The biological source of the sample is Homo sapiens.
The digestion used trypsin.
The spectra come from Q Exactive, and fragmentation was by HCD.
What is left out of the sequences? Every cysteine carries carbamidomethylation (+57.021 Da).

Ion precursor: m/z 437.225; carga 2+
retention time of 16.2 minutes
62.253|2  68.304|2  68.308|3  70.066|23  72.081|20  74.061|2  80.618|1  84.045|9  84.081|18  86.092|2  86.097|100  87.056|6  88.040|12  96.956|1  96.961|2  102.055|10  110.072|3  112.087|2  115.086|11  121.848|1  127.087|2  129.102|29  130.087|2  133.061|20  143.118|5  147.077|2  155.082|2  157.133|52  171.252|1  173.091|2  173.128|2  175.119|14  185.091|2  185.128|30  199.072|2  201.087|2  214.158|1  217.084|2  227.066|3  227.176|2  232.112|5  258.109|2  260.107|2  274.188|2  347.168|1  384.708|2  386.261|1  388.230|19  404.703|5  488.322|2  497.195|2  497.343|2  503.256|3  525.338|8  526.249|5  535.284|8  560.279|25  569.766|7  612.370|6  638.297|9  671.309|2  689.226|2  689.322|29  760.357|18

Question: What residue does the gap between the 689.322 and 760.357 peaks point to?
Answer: Spacing 71.035 -> alanine (A), residue mass 71.037.

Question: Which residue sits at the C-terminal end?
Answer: That is arginine (R).

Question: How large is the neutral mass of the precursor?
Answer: Evaluating 2 × (m/z − 1.00728) gives 872.435 Da.

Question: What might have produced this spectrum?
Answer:
* LAEGDNVR	high, 99%

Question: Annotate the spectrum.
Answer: 72.081 = imm. V, 84.045 = imm. E-H2O, 86.097 = imm. L/I, 87.056 = imm. N, 88.040 = imm. D, 102.055 = imm. E, 112.087 = imm. R-NH3, 157.133 = a2, 173.091 = internal-AE-CO, 175.119 = y1, 185.128 = b2, 201.087 = internal-AE, 258.109 = internal-AEG, 274.188 = y2, 388.230 = y3, 503.256 = y4, 560.279 = y5, 671.309 = y6-H2O, 689.322 = y6, 760.357 = y7

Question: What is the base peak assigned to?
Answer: m/z 86.097 is due to imm. L/I, that is, the immonium ion of leucine or isoleucine.

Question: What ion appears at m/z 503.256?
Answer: The ion y4 gives the peak at m/z 503.256; it corresponds to the last 4 residues (DNVR), charge 1+.

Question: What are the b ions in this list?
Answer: b2.